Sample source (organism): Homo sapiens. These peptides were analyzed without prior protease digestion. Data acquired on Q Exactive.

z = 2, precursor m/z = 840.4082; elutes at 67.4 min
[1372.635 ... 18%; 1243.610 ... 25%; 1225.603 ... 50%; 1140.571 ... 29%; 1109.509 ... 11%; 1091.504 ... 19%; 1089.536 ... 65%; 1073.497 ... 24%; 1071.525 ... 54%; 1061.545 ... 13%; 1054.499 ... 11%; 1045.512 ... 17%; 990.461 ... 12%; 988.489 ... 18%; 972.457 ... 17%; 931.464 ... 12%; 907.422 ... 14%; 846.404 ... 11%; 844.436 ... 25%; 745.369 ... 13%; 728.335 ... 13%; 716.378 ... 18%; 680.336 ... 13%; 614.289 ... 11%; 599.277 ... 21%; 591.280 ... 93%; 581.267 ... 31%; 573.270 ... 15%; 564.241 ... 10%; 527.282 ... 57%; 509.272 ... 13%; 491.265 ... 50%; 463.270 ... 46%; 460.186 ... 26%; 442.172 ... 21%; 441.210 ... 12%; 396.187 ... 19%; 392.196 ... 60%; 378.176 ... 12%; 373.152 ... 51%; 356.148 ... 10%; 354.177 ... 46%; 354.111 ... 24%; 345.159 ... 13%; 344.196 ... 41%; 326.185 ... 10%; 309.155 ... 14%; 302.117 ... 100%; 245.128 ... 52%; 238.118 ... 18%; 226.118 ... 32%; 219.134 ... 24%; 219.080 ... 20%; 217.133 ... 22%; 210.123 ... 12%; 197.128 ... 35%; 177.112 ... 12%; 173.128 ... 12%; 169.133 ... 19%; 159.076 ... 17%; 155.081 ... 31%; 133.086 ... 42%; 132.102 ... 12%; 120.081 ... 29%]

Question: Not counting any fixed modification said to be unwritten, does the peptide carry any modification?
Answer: Yes, it bears oxidation on M13.

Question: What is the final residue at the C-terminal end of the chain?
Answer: L/I, that is, leucine or isoleucine.

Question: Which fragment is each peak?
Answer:
  302.117 PGM(+15.99) internal
  591.280 y6
  1089.536 b10
  392.196 PFF internal
  527.282 y6-CH4SO
  1071.525 b10-H2O
  373.152 PGM(+15.99)A internal
  1225.603 b12-H2O
  491.265 b4
  463.270 a4
  354.177 PQQ internal
  344.196 b3
  197.128 b2
  120.081 imm(F)
  460.186 PGM(+15.99)AS internal
  1243.610 b12
  844.436 b7
  219.134 y2
  599.277 PQQSGT internal
  169.133 a2
  1372.635 b13-H2O
  988.489 b9
  716.378 b6
  573.270 y6-H2O
  1061.545 a10
  745.369 PFFPQQ internal
  132.102 y1
  441.210 PQQS internal
  931.464 b8
  326.185 b3-H2O

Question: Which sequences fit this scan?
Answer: VPFFPQQSGTPGM(+15.99)ASL
How sure: 98%
Next best: n/a